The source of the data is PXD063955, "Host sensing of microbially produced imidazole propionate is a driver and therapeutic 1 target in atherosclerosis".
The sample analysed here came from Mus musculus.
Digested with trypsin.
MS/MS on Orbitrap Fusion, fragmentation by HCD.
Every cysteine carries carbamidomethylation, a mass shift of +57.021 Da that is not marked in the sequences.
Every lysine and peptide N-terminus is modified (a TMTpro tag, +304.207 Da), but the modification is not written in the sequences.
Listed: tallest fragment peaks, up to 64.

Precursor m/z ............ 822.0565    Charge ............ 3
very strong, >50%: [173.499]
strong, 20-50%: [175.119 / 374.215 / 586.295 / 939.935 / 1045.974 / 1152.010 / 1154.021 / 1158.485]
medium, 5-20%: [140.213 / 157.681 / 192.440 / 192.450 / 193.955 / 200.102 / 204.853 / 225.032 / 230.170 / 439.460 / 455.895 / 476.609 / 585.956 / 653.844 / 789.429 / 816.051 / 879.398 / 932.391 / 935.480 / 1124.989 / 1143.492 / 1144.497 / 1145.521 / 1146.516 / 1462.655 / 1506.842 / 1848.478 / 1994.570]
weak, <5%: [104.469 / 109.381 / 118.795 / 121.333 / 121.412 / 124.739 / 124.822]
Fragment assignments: 175.12 (y1), 200.10 (internal AQ), 374.22 (y3), 586.30 (y5), 653.84 (b9++), 816.05 (parent-H2O+++), 879.40 (y16++), 932.39 (y8), 935.48 (b5), 939.94 (b14++), 1045.97 (b16++), 1145.52 (b18++), 1158.49 (y10)
Ranking:
1) CLEDLASGRPECGEPDAQR (probable)
Elemental formula: C93[13C]7H163N29[15N]2O37S2 | Intensity explained: 41% | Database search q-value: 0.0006 | From protein: Nuclear pore complex protein Nup85 (Nup85, Q8R480) | Organism: Mus musculus | Order not fixed by the main ion series: C1-E3, D4-L5, A6-R9, P10-E11, C12-E14, P15-D16, A17-Q18